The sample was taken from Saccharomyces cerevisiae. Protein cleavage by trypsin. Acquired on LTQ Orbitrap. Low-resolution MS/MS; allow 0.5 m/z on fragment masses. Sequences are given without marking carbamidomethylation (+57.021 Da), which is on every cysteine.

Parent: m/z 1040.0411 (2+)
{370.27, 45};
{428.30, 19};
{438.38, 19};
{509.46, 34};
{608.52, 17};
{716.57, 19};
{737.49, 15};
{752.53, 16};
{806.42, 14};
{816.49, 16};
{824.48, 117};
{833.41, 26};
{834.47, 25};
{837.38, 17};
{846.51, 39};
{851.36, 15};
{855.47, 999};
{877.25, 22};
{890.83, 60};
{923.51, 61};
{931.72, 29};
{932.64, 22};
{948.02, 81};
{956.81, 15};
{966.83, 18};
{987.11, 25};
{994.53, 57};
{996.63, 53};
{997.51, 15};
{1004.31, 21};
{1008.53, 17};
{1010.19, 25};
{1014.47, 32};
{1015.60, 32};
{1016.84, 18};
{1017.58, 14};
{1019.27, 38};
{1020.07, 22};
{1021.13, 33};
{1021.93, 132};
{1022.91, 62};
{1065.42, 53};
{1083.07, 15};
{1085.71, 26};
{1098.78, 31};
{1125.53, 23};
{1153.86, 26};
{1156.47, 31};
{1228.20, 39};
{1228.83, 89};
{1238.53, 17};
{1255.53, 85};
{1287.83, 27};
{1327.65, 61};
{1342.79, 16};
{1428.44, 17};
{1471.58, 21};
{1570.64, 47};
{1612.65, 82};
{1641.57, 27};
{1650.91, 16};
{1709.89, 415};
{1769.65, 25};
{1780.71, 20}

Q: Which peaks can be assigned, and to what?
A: b4 at 370.27 | y4 at 509.46 | y7 at 824.48 | b9-H2O at 833.41 | y16-H2O²⁺ at 846.51 | y16²⁺ at 855.47 | y17²⁺ at 890.83 | y8 at 923.51 | y18²⁺ at 948.02 | y9 at 994.53 | b10-H2O at 996.63 | b10 at 1014.47 | y10 at 1065.42 | b11 at 1085.71 | b12 at 1156.47 | y11 at 1228.83 | b13 at 1255.53 | y12 at 1327.65 | b15 at 1471.58 | b16 at 1570.64 | y15 at 1612.65 | y16 at 1709.89

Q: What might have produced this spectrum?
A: AINAPPSTVYAAVSEVAQYK [high]

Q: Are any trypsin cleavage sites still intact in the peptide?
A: None present.

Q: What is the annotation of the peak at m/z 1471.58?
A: m/z 1471.58: b15, the first 15 residues (AINAPPSTVYAAVSE), charge 1+.

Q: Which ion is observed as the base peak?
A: m/z 855.47 is labelled y16²⁺, which refers to the last 16 residues (PPSTVYAAVSEVAQYK), charge 2+.